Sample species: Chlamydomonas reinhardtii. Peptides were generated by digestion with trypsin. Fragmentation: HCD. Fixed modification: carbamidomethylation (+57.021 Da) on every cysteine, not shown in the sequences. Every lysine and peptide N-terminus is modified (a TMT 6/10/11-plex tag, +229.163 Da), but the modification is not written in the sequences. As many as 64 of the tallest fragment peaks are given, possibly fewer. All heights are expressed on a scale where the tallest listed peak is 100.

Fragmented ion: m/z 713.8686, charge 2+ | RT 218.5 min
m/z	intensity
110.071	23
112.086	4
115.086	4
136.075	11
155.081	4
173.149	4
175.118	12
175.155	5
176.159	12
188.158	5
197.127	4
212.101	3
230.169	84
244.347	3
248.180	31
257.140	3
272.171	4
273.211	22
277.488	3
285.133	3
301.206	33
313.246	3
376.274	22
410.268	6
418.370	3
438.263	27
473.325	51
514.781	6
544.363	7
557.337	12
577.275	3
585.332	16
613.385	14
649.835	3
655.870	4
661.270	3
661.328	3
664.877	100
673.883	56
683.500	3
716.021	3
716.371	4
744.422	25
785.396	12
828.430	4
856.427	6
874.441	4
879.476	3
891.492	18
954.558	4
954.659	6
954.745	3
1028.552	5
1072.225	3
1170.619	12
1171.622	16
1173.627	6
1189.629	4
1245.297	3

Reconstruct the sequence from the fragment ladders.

Precursor: m/z 713.8686; charge: 2+; neutral mass: 1425.723 Da.

For the y series, read from the C-terminus and start from water plus a proton (19.018):
y1 376.274: +357.256 = K(+229.16)
y2 473.325: +97.051 = P
y3 544.363: +71.038 = A
Taking the last y ion from MH+ leaves 882.37 = an open gap

The b-ion series, read from the N-terminus, with a start of 1.007 (one proton):
b1 301.206: +300.199 = A with the terminal +229.16
b2 438.263: +137.057 = H
b3 585.332: +147.069 = F
b4 716.371: +131.039 = M

Across the two ladders, b 716.371 to the complement of y 544.363: 167.00 = S(+79.97)

The match is the peptide AHFMS(ph)APK. Its calculated mass is 1425.725 Da.

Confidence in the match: 0.99
What each peak is: immonium H at 110.071; cleaved tag at 230.169; HF-CO internal at 257.140; a1 at 273.211; HF internal at 285.133; b1 at 301.206; y1 at 376.274; a2 at 410.268; b2 at 438.263; y2 at 473.325; y7-H3PO4(2+) at 514.781; y3 at 544.363; a3 at 557.337; b3 at 585.332; y4-H3PO4 at 613.385; p-H3PO4(2+) at 664.877; b4 at 716.371; y5-H3PO4 at 744.422; b5-H3PO4 at 785.396; b6-H3PO4 at 856.427; y6-H3PO4 at 891.492; y7-H3PO4 at 1028.552